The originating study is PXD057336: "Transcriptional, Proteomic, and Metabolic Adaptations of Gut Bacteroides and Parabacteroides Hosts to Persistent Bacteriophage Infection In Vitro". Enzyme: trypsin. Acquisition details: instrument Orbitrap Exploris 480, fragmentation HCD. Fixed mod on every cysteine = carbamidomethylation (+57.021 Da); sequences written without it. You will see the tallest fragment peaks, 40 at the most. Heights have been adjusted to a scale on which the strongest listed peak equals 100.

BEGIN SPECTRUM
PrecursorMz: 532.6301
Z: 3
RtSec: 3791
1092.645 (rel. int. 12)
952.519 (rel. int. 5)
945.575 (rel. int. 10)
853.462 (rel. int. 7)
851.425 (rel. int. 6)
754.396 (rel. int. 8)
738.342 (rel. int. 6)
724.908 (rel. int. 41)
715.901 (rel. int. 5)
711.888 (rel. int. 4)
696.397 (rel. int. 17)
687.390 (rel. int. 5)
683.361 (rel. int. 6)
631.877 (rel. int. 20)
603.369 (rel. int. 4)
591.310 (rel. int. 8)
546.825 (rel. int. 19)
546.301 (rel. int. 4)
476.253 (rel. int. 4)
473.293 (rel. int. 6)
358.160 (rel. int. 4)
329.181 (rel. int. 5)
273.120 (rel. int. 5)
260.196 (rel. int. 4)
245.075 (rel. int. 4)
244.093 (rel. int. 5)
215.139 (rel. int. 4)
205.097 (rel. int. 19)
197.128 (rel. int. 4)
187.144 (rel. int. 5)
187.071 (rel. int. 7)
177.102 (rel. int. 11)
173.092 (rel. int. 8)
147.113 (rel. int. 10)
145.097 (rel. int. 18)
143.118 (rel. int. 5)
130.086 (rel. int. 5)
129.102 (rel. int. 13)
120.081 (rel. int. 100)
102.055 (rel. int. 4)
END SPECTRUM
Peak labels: E immonium = 102.055; F immonium = 120.081; y1-H2O = 129.102; y1-NH3 = 130.086; y1 = 147.113; a2 = 177.102; internal GE = 187.071; b2 = 205.097; internal GEG = 244.093; y9++ = 473.293; y10++ = 546.825; y11++ = 603.369; y12++ = 631.877; y13-H2O++ = 687.390; y13++ = 696.397; y14-H2O++ = 715.901; y14++ = 724.908; y9 = 945.575; y10 = 1092.645
Best hit: FGEGIFGADKVLSKK (very strong, 99%)
PTMs: none | Theoretical neutral mass: 1594.8719 Da | Mass error: -2.1 ppm | Intensity explained: 72% | Backbone bonds with an ion: 7 of 14 | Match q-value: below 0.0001
Further peaks fit a co-eluting peptide: TADELLVVAHGNSLR (3+, m/z 532.29): b2 = 173.092; y5 = 546.301; y6 = 683.361; y7 = 754.396; y8 = 853.462